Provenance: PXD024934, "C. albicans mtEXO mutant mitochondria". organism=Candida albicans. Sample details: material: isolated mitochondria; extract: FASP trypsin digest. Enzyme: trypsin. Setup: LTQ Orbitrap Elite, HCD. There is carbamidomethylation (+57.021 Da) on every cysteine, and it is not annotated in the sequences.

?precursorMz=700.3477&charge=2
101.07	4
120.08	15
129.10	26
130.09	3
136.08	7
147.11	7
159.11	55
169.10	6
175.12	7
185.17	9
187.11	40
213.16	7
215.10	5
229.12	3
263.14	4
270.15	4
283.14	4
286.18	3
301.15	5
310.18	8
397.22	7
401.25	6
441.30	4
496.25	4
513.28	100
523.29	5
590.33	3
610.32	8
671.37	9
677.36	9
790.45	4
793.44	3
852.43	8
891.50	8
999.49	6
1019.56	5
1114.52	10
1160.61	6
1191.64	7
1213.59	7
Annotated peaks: 147.11 is y1+, 310.18 is y2+, 523.29 is y5+, 610.32 is y6+, 852.43 is y8+, 999.49 is y9+, 1114.52 is y10+, 1213.59 is y11+, 187.11 is b2+, 286.18 is b3+, 129.10 is y1-H2O+, 130.09 is y1-NH3+, 169.10 is b2-H2O+, 159.11 is a2+, 215.10 is int. VD, 263.14 is int. VY, 301.15 is int. SGGV, 101.07 is Q immonium, 120.08 is F immonium, 136.08 is Y immonium
Peptide candidates: {"SVVDFNQSGGVYK": 0.99}
Modifications: none
Molecular formula: C62H94N16O21
Mass error: +2.1 ppm
Share of listed intensity explained: 53%
Cleavages seen: 8 of 12
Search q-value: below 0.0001
Species: Candida albicans
Observed mass: 1398.681 Da
Residues the ladder does not order: S1-V2, N6-Q7, G9-V11